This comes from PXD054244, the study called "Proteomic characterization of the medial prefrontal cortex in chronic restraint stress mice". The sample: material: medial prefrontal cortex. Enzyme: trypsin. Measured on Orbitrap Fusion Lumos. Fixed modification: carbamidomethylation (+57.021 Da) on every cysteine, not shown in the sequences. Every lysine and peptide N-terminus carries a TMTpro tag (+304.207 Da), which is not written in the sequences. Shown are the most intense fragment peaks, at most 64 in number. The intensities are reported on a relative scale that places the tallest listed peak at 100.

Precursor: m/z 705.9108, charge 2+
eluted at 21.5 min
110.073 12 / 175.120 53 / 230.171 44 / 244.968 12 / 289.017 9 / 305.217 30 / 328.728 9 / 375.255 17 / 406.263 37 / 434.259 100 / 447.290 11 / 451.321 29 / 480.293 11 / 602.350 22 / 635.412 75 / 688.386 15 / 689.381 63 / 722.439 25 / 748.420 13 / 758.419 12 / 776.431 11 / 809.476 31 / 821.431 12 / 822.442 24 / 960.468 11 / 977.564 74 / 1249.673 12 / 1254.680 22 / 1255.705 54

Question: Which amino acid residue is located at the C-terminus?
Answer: That is lysine (K).

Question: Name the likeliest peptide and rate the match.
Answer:
  EPASSPSK - 98%

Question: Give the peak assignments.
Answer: 305.217 -> tag ion, 406.263 -> a1, 434.259 -> b1, 451.321 -> y1, 602.350 -> b3, 635.412 -> y3, 689.381 -> b4, 722.439 -> y4, 809.476 -> y5, 977.564 -> y7

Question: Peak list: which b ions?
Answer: b1, b3 and b4.